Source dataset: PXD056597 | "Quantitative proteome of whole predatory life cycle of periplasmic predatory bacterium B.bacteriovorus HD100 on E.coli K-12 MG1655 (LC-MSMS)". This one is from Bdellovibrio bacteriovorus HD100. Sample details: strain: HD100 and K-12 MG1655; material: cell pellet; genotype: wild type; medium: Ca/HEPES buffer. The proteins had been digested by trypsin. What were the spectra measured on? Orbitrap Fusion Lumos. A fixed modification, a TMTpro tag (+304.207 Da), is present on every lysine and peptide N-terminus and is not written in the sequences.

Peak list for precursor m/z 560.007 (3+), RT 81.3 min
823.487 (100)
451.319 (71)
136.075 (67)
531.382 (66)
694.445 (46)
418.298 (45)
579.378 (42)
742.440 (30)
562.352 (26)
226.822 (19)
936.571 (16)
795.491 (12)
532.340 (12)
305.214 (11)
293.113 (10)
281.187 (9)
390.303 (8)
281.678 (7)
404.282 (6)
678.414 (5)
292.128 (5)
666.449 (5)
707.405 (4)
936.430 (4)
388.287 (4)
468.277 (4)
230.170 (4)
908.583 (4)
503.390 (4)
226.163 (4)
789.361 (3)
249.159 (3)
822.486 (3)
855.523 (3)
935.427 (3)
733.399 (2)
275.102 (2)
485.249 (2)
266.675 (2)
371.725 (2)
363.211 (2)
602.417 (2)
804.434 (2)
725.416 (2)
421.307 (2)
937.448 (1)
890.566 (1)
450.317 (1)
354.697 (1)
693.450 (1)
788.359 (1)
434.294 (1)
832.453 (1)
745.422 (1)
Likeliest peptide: LIYEIYQK (0.99)
Monoisotopic mass: 1676.9998 Da
Bond coverage: 7 of 7
Neutral mass: 1676.999 Da
Order not fixed by the main ion series: none
Fragment ions:
823.487 (100) b(4)
451.319 (71) y(1)
136.075 (67) immonium Y
531.382 (66) b(2)
694.445 (46) b(3)
418.298 (45) b(1)
579.378 (42) y(2)
742.440 (30) y(3)
562.352 (26) y(2)-NH3
226.822 (19) n/a
936.571 (16) b(5)
795.491 (12) a(4)
532.340 (12) n/a
305.214 (11) cleaved tag
293.113 (10) internal YE
281.187 (9) n/a
390.303 (8) a(1)
281.678 (7) y(2)-NH3++
404.282 (6) n/a
678.414 (5) n/a
292.128 (5) internal YQ
666.449 (5) a(3)
707.405 (4) n/a
936.430 (4) n/a
388.287 (4) n/a
468.277 (4) n/a
230.170 (4) n/a
908.583 (4) a(5)
503.390 (4) a(2)
226.163 (4) y(1)++
789.361 (3) n/a
249.159 (3) n/a
822.486 (3) n/a
855.523 (3) y(4)
935.427 (3) n/a
733.399 (2) n/a
275.102 (2) internal YE-H2O
485.249 (2) n/a
266.675 (2) n/a
371.725 (2) y(3)++
363.211 (2) y(3)-NH3++
602.417 (2) n/a
804.434 (2) n/a
725.416 (2) y(3)-NH3
421.307 (2) n/a
937.448 (1) n/a
890.566 (1) n/a
450.317 (1) n/a
354.697 (1) n/a
693.450 (1) n/a
788.359 (1) n/a
434.294 (1) y(1)-NH3
832.453 (1) n/a
745.422 (1) n/a